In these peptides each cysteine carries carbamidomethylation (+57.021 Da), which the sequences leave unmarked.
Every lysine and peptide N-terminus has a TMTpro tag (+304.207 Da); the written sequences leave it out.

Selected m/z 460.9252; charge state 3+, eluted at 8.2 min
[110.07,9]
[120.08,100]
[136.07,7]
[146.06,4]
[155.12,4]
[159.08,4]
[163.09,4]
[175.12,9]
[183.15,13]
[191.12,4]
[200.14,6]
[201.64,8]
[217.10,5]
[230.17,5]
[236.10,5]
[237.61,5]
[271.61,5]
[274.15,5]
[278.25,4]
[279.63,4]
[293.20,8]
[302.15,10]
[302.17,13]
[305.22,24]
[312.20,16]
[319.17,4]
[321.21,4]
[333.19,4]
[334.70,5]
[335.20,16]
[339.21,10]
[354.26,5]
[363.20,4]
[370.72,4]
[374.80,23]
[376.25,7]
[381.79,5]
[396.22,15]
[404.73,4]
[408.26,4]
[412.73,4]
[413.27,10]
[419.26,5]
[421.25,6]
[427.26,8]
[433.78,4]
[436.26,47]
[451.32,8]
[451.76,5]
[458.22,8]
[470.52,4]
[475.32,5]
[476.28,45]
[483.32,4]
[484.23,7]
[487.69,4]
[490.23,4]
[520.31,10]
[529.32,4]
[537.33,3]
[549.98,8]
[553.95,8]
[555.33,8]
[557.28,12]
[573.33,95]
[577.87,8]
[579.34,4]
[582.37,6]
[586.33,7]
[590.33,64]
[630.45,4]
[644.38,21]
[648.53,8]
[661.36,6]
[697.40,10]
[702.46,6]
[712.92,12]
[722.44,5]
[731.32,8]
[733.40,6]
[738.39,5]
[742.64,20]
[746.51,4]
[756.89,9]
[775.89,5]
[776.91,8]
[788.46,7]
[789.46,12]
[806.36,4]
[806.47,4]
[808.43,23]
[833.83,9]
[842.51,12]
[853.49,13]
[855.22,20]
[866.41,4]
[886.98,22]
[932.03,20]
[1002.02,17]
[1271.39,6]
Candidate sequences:
1) MPGFAPLTSR, probability 0.99
Formula: C56[13C]7H102N14[15N]2O16S | Precursor error: -1.3 ppm | Matched intensity: 42% | Neutral mass: 1379.754 Da | Order not fixed by the main ion series: P2-G3, T8-S9
Annotated peaks:
* 120.08 = F immonium
* 573.33 = y5+
* 590.33 = b3+
* 436.26 = b1+
* 476.28 = y4+
* 305.22 = whole tag
* 808.43 = b5+
* 644.38 = y6+
* 396.22 = y7++
* 302.17 = LTS internal
* 175.12 = y1+
* 555.33 = y5-H2O+
* 408.26 = a1+
* 363.20 = y3+

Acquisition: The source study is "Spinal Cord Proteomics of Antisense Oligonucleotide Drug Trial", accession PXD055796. Sample: Homo sapiens. Cleaved with trypsin. The spectra come from Orbitrap Astral, and fragmentation was by HCD.